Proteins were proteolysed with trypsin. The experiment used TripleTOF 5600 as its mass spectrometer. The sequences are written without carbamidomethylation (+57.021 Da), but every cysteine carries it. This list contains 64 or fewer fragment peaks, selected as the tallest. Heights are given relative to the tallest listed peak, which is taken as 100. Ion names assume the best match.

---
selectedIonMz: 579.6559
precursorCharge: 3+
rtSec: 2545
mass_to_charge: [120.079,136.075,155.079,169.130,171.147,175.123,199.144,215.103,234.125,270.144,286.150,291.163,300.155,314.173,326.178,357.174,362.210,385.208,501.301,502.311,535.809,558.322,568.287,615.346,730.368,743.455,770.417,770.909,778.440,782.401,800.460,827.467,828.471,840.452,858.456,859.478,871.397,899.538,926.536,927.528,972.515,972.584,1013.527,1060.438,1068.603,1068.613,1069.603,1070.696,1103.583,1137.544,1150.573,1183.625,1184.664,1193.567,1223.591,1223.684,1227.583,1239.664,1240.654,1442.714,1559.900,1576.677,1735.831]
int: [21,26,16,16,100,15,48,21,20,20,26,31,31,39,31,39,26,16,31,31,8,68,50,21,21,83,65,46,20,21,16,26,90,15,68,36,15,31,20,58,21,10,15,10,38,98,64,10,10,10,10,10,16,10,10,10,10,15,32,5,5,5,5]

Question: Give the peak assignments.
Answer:
- 291.16: y_3 +GSK
- 501.30: y_5 +PL
- 558.32: y_6 +G
- 743.46: y_8 +GK
- 858.46: y_9 +D
- 1068.60: y_11 +PI
- 1239.66: y_13 +GN
- 199.14: b_2 +VV
- 314.17: b_3 +D
- 385.21: b_4 +A
- 840.45: y_9-H2O
- 171.15: a_2
- 300.16: int(DAL)
- 357.17: int(DALG)

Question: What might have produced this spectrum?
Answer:
- VVDALGNPIDGKGPLGSK	confident, 99%

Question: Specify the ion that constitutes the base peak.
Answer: The m/z 171.147 peak is a_2, meaning the first 2 residues (VV), charge 1+, minus CO.